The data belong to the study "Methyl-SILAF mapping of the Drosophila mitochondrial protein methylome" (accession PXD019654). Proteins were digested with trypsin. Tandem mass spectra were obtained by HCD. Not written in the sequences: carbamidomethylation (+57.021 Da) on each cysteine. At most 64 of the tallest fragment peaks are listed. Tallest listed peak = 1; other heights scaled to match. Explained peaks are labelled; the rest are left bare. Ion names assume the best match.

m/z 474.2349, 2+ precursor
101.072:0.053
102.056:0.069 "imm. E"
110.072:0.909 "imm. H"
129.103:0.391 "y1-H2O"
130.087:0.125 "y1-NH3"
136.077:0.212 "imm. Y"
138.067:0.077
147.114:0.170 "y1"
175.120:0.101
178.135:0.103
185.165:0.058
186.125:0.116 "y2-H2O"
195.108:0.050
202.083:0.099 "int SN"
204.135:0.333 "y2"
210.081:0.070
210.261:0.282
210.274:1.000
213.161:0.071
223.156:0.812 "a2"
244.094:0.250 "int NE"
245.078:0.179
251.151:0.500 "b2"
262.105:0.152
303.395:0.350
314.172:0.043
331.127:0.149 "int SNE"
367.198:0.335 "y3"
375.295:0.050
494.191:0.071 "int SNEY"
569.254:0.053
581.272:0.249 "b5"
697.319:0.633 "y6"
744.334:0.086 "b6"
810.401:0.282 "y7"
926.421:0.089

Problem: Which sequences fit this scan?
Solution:
1. HISNEYGK, 0.99

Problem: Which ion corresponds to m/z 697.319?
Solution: The ion at m/z 697.319 is y6, corresponding to the last 6 residues (SNEYGK), charge 1+.

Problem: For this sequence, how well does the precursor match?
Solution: That is an error of +4.6 ppm, since the calculated m/z is 474.2327.